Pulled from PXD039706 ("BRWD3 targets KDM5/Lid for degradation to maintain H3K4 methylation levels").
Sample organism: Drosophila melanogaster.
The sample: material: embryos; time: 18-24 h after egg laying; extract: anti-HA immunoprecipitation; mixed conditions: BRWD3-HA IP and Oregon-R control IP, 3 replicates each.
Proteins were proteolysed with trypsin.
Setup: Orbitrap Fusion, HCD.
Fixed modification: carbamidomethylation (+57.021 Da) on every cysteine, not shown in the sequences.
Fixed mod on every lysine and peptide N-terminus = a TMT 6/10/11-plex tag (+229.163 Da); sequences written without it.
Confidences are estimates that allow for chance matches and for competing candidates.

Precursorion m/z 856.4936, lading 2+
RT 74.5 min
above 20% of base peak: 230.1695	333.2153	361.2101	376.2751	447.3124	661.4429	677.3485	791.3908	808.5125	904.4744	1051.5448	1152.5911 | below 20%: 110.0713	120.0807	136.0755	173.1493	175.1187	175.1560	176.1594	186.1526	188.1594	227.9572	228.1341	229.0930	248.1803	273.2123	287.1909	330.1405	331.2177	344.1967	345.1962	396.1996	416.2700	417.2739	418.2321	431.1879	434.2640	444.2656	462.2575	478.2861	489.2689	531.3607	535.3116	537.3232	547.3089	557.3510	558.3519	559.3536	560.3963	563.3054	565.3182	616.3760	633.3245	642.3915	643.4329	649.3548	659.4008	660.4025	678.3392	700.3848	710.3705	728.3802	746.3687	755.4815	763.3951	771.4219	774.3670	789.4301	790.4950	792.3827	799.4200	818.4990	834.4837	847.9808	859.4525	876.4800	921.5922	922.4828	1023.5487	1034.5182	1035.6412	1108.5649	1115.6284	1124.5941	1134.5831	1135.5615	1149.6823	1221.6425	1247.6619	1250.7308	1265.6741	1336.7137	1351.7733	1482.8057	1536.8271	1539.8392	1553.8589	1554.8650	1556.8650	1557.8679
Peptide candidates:
1) MTTNNIFTIAK (prob. 99%)
Mods: only the fixed ones | Monoisotopic mass: 1710.9744 Da | Precursor mass error: -1.0 ppm | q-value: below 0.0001 | Organism: Drosophila melanogaster | Neutral mass: 1710.973 Da | Order not fixed by the main ion series: none
Ion assignments: 376.2751 (y1), 447.3124 (y2), 560.3963 (y3), 661.4429 (y4), 808.5125 (y5), 921.5922 (y6), 1035.6412 (y7), 1149.6823 (y8), 1250.7308 (y9), 1351.7733 (y10), 361.2101 (b1), 462.2575 (b2), 563.3054 (b3), 677.3485 (b4), 791.3908 (b5), 904.4744 (b6), 1051.5448 (b7), 1152.5911 (b8), 1265.6741 (b9), 1336.7137 (b10), 643.4329 (y4-H2O), 790.4950 (y5-H2O), 774.3670 (b5-NH3), 1034.5182 (b7-NH3), 1134.5831 (b8-H2O), 1135.5615 (b8-NH3), 1247.6619 (b9-H2O), 333.2153 (a1), 434.2640 (a2), 535.3116 (a3), 649.3548 (a4), 763.3951 (a5), 876.4800 (a6), 1023.5487 (a7), 1124.5941 (a8), 847.9808 (p-NH3^2+), 228.1341 (int NI), 229.0930 (int NN), 330.1405 (int TNN), 431.1879 (int TTNN), 120.0807 (F immonium), 230.1695 (cleaved tag)